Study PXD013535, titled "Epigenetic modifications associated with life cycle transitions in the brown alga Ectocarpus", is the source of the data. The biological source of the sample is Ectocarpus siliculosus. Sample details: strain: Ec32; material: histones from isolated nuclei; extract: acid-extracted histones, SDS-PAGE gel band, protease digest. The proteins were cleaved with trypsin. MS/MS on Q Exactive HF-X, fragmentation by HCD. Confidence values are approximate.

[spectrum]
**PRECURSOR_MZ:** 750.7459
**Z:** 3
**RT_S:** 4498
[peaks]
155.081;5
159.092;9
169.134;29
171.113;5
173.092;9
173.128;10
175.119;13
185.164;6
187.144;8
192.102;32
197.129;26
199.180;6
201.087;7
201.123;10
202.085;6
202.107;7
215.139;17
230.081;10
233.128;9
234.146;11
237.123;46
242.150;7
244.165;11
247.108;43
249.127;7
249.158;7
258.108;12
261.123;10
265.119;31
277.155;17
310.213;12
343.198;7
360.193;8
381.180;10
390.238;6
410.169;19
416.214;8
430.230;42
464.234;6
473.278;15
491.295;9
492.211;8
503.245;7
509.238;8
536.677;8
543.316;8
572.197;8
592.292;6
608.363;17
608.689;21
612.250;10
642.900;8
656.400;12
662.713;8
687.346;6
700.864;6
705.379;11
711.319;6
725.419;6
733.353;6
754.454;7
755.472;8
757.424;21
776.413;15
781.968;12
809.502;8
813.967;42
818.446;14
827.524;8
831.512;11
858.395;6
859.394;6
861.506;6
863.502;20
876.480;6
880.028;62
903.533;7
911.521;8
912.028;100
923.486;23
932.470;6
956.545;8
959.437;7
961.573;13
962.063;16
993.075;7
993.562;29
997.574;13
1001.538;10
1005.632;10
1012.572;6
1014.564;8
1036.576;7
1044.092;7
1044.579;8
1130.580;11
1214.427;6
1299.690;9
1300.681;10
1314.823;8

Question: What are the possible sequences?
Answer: YTYPVLTQ[+0.9840]LRPVPLVQM[+15.9949]SK (very likely, 95%)

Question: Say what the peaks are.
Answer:
mz,ion
234.146,y2
237.123,a2
247.108,b2-H2O
265.119,b2
310.213,int. PVL
360.193,int. YPV
381.180,y3
410.169,b3-H2O
473.278,int. YPVL
492.211,y4-NH3
509.238,y4
662.713,y17 3+
757.424,y13 2+
781.968,y14-CH4SO 2+
813.967,y14 2+
818.446,y7
863.502,y15 2+
880.028,y16-CH4SO 2+
912.028,y16 2+
993.562,y17 2+
1014.564,y9
1044.092,y18 2+